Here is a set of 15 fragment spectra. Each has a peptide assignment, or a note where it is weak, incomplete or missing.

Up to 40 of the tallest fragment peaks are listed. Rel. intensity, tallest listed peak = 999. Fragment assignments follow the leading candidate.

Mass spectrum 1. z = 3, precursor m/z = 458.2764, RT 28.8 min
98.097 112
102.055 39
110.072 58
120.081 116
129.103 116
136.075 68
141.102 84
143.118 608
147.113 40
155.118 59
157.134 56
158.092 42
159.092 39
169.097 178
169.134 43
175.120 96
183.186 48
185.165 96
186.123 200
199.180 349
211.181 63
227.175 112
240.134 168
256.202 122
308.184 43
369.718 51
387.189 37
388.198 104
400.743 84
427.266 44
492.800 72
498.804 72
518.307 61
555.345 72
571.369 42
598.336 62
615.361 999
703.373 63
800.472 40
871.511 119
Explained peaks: none made
Peptide candidates: unknown

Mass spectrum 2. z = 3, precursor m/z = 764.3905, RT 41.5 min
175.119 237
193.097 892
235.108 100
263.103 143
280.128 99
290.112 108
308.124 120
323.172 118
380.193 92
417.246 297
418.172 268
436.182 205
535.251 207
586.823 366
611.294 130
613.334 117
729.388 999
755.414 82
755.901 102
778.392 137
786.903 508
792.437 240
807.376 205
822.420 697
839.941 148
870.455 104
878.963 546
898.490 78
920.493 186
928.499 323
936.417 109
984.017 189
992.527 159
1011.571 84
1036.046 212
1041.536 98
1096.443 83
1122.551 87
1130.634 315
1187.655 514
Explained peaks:
175.119 y1 +R
807.376 y8
936.417 y9 +E
1096.443 y10 +C(+57.02)
898.490 b8
1011.571 b9 +L
Peptide candidates:
1. EGVLKEEILLAC(+57.02)EGGTGTC(+57.02)VR: 80%

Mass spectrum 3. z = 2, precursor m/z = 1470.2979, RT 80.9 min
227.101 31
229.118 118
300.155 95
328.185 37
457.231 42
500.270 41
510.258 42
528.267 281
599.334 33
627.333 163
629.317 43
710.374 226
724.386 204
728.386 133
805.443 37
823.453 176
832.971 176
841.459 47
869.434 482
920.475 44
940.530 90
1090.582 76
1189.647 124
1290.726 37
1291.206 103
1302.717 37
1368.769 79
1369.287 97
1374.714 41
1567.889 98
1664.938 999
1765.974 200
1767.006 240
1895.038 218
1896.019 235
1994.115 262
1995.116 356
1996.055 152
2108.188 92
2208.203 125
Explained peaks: none made
Peptide candidates: no peptide assigned

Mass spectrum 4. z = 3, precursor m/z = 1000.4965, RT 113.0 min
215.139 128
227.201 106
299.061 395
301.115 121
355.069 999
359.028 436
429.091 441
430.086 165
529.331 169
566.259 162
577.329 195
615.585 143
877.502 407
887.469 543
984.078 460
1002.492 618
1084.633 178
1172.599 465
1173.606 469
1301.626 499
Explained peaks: none made
Peptide candidates: unidentified

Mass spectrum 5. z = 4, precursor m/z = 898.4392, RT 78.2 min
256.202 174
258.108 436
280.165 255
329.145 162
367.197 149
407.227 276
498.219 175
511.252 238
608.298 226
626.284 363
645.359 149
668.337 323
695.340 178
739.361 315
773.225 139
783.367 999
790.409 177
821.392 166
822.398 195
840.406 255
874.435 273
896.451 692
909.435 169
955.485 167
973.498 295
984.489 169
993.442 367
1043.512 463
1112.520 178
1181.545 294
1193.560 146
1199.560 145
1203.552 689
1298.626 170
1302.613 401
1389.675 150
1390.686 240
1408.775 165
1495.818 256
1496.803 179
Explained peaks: none made
Peptide candidates: no peptide assigned

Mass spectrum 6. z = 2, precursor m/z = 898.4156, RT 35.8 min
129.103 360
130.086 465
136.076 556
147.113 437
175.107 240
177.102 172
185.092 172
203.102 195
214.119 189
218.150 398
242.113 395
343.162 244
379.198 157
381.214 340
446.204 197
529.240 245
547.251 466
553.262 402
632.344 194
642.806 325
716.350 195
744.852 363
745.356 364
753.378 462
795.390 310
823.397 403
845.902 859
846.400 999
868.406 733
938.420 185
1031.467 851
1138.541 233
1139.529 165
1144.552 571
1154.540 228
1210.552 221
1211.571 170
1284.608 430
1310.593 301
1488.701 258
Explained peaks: none made
Peptide candidates: no confident match

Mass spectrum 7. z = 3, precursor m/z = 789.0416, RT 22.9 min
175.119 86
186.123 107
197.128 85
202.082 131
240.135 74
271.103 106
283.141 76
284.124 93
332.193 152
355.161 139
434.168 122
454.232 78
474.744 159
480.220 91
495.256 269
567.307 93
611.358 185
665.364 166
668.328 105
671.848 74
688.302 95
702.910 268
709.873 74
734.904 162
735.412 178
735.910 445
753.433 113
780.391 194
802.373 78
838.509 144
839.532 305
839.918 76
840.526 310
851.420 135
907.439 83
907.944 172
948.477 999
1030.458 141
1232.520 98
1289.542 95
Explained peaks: none made
Peptide candidates: no confident match

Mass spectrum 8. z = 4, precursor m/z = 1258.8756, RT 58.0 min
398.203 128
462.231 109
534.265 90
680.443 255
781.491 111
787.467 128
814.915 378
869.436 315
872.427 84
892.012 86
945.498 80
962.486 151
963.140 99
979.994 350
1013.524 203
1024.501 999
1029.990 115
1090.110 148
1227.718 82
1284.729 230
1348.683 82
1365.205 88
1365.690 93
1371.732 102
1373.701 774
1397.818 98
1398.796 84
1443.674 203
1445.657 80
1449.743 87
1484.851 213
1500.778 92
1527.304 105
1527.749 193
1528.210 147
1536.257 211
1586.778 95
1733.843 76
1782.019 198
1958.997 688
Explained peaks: none made
Peptide candidates: not identified

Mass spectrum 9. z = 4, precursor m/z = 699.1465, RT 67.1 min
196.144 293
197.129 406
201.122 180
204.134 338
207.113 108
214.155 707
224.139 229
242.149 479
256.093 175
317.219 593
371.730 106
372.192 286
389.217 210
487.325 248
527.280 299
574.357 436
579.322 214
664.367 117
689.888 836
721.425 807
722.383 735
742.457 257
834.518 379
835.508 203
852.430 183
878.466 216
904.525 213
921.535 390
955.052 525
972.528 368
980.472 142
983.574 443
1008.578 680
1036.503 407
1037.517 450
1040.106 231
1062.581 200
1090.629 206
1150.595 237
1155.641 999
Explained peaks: none made
Peptide candidates: no confident match

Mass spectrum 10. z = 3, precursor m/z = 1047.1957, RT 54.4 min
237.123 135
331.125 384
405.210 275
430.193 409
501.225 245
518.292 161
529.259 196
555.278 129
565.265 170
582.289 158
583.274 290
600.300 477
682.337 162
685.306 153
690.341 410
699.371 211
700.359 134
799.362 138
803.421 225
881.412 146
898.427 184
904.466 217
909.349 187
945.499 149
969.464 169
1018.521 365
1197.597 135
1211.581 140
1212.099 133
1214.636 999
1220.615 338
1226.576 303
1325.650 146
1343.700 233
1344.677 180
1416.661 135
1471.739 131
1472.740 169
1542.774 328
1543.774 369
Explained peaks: none made
Peptide candidates: no peptide assigned

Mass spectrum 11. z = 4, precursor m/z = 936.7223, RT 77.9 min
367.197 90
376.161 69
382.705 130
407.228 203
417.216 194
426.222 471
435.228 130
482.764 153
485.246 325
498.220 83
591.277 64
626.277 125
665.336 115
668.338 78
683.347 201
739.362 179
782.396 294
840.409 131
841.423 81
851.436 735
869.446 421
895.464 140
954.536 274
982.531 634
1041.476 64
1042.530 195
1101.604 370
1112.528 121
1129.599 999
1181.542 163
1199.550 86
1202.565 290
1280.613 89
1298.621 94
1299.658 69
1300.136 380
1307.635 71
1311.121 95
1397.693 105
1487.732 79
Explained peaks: none made
Peptide candidates: no confident match

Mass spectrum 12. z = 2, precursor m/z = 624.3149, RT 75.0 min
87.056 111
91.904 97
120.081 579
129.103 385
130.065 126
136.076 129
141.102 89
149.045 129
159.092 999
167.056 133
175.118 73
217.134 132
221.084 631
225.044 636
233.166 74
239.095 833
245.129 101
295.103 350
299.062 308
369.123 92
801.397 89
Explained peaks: none made
Peptide candidates: no reliable match

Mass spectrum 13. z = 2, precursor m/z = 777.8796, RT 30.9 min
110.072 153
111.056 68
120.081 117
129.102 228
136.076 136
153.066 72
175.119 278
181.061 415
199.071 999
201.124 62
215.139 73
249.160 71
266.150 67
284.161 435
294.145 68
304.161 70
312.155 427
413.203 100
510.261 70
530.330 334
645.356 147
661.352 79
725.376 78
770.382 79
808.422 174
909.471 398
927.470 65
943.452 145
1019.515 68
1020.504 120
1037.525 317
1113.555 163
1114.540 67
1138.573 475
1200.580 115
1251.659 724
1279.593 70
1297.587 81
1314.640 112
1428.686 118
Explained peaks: none made
Peptide candidates: unknown

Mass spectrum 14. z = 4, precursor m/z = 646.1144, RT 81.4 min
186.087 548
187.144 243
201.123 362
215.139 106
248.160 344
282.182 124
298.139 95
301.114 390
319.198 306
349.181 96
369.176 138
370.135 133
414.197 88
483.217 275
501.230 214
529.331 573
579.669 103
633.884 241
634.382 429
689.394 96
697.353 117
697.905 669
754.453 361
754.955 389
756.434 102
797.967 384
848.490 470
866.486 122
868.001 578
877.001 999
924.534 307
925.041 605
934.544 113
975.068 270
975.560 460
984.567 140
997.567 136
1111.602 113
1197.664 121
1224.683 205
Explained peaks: none made
Peptide candidates: unidentified

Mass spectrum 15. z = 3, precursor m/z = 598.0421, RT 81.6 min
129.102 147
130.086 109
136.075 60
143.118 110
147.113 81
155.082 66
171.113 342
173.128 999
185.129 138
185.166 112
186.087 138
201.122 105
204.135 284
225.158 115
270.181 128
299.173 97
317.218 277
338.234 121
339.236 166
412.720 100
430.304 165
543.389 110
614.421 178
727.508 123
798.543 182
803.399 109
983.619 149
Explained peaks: none made
Peptide candidates: unassigned

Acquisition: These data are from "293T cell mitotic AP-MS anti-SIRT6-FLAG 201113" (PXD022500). Sample species: Homo sapiens. The study asks how SIRT6 and the anaphase-promoting complex (APC/C) regulate each other during mitosis. HEK293T cells stably expressing FLAG-tagged SIRT6 or an empty vector were arrested in mitosis with paclitaxel, and anti-FLAG immunoprecipitates were analysed by affinity purification mass spectrometry to find SIRT6 interaction partners. Sample details: strain: HEK293T; material: cells; treatment: paclitaxel (mitotic arrest); time: mitosis; medium: DMEM with 10% fetal bovine serum; extract: anti-FLAG immunoprecipitation, in-gel digest. The digesting enzyme was trypsin. Acquisition details: instrument Q Exactive HF, fragmentation HCD.